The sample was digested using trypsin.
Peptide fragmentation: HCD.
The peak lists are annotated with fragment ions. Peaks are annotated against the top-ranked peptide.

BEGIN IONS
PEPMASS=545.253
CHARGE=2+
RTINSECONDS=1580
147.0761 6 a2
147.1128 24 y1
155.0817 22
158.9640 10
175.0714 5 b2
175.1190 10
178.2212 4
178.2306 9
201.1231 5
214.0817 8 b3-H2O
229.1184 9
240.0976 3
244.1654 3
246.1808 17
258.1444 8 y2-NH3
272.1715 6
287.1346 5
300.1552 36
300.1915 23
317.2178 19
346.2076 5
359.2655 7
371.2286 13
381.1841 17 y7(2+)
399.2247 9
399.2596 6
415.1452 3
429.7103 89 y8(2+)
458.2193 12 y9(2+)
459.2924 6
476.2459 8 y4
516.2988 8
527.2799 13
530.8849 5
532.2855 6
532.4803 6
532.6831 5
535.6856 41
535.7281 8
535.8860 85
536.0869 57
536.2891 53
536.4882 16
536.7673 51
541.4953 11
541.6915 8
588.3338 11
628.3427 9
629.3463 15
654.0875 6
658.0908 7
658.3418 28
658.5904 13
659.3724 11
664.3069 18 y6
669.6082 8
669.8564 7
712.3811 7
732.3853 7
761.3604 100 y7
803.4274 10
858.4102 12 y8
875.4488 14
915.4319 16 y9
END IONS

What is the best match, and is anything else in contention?
SSGPPGMSNQK (almost certain)

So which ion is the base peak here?
For m/z 761.3604, the assignment is y7: the last 7 residues (PGMSNQK), charge 1+.

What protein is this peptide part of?
Transcription factor 20 (Tcf20, Q9EPQ8), residues 1228 to 1238.

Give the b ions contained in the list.
b2.

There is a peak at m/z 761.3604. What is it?
Peak m/z 761.3604 -> y7: the last 7 residues (PGMSNQK), charge 1+.